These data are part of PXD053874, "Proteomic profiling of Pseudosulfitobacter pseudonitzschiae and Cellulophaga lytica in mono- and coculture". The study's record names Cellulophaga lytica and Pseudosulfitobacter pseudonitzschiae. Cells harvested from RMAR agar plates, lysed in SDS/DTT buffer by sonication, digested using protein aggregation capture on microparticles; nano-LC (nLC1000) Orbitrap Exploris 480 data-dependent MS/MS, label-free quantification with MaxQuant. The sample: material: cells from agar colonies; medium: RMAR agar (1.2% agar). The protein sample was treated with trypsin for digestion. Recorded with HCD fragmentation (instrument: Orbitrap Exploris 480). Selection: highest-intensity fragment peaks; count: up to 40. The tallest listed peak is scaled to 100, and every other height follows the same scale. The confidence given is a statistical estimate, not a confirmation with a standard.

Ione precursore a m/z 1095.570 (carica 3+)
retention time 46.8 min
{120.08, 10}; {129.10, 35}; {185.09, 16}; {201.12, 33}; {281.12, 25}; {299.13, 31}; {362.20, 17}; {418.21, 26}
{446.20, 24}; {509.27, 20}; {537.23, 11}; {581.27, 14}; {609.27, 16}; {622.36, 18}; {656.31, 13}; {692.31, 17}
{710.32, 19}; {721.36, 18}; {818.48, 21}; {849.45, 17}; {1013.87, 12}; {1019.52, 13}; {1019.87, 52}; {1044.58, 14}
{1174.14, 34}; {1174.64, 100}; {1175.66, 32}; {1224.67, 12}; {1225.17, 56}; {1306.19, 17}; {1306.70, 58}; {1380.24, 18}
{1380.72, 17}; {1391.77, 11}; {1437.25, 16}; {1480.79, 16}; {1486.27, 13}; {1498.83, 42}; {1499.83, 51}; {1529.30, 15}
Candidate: EVPSNFYTPYFELAKPEIINNPVLFSQK (good)
Formula: C156H230N34O44 | Explained intensity: 48% | Residues the ladder does not order: E1-V2, P3-F6, P9-K15, P16-N21, P22-V23, S26-K28
Matched peaks:
imm F	120.08
y1-H2O	129.10
a2	201.12
internal PSN-H2O	281.12
internal PSN	299.13
y3	362.20
internal PSNF	446.20
y4	509.27
internal PYFE	537.23
internal PSNFY	609.27
y5	622.36
b6-H2O	656.31
internal PSNFYT	710.32
internal PYFELA	721.36
y7	818.48
y26 3+	1019.52
y20 2+	1174.14
y21 2+	1224.67
y22 2+	1306.19
y13	1498.83
y13 isotope	1499.83